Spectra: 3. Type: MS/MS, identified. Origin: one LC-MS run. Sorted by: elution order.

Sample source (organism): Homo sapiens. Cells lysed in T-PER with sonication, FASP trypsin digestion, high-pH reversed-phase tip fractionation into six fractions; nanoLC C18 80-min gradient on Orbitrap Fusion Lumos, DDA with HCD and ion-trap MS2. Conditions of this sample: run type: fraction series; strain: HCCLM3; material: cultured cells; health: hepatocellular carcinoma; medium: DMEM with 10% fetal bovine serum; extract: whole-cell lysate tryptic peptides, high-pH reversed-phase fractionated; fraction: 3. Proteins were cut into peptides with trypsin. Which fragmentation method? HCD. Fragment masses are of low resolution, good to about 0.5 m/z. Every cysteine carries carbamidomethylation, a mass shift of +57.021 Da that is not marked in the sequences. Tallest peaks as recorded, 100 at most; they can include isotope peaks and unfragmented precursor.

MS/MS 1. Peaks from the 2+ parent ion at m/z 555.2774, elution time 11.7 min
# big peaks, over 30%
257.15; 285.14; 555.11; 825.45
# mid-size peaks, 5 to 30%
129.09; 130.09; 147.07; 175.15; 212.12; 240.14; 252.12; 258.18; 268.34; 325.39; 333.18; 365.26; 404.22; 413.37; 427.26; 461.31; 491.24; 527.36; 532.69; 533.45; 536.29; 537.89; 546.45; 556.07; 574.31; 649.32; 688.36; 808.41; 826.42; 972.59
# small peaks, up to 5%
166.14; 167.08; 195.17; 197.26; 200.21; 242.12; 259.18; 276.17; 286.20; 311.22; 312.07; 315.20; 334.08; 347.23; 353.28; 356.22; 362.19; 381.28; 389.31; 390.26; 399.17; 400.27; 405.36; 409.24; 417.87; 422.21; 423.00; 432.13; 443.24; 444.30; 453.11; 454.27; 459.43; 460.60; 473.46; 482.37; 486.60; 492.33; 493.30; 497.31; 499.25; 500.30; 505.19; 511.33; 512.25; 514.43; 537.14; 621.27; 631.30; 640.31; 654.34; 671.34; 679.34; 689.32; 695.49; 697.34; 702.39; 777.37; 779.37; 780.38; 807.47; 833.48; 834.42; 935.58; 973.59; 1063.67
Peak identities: 147.07 y1 | 276.17 y2 | 333.18 y3 | 461.31 y4 | 574.31 y5 | 688.36 y6 | 825.45 y7 | 413.37 y7²⁺ | 972.59 y8 | 285.14 b2 | 422.21 b3 | 536.29 b4 | 649.32 b5 | 777.37 b6 | 834.42 b7 | 129.09 y1-H2O | 315.20 y3-H2O | 443.24 y4-H2O | 671.34 y6-NH3 | 808.41 y7-NH3 | 404.22 b3-H2O | 631.30 b5-H2O | 257.15 a2 | 546.45 p-H2O²⁺ | 405.36 b3-H2O isotope | 689.32 y6 isotope | 826.42 y7 isotope | 973.59 y8 isotope
Ranking:
1) HFHNLQGEK (firm)

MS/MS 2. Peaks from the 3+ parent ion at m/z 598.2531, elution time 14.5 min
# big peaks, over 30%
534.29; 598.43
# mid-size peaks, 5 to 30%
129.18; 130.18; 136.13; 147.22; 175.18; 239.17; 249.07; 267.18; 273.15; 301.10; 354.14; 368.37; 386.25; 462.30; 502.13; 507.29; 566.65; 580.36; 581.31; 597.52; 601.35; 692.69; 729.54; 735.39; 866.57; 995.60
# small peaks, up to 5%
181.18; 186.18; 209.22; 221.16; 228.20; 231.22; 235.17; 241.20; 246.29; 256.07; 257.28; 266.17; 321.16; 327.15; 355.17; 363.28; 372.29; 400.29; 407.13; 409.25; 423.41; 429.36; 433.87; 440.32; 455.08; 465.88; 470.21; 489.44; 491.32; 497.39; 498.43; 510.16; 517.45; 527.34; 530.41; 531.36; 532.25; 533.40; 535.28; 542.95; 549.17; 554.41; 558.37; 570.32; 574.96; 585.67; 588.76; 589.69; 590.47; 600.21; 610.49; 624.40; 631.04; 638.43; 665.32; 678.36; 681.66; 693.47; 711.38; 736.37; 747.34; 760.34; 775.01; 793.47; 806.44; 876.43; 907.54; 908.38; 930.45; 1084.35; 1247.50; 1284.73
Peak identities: 147.22 y1 | 409.25 y3 | 534.29 y9²⁺ | 711.38 y12²⁺ | 301.10 b2 | 372.29 b3 | 1247.50 b11 | 692.69 b12²⁺ | 462.30 b12³⁺ | 129.18 y1-H2O | 273.15 a2 | 136.13 Imm-Y
Ranking:
1) HYAHTDCPGHADYVK plus a sodium ion in place of a proton (+21.982 Da), site not determined (good)

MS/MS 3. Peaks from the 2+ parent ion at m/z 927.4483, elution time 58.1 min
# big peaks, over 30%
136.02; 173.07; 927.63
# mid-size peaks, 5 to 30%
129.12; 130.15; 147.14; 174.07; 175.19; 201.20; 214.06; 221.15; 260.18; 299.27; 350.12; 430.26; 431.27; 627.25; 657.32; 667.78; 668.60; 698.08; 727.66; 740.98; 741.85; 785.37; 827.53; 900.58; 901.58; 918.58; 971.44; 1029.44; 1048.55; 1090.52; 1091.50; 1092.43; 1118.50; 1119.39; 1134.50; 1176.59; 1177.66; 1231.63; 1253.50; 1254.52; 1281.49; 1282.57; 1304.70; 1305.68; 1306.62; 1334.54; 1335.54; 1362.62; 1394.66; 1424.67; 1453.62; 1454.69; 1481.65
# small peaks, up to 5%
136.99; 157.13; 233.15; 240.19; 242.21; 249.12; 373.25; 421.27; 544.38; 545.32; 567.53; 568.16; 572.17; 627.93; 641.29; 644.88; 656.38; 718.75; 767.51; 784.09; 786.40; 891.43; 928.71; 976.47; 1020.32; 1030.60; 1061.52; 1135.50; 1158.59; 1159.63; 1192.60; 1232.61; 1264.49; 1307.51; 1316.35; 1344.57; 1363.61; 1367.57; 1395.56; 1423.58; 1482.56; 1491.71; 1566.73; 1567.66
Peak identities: 147.14 y1 | 260.18 y2 | 373.25 y3 | 1029.44 y8 | 1176.59 y9 | 1304.70 y10 | 827.53 y13²⁺ | 201.20 b2 | 421.27 b4 | 976.47 b8 | 1091.50 b9 | 1334.54 b11 | 667.78 b11²⁺ | 1481.65 b12 | 129.12 y1-H2O | 242.21 y2-H2O | 1158.59 y9-H2O | 1159.63 y9-NH3 | 173.07 a2 | 1192.60 a10 | 1453.62 a12 | 1566.73 a13 | 918.58 p-H2O²⁺ | 136.02 Imm-Y | 1030.60 y8 isotope | 1092.43 b9 isotope | 1177.66 y9 isotope | 1305.68 y10 isotope | 1335.54 b11 isotope | 1482.56 b12 isotope
Ranking:
1) SIYGEKFEDENFILK and a sodium ion in place of a proton (+21.982 Da), position not fixed by the fragments (good)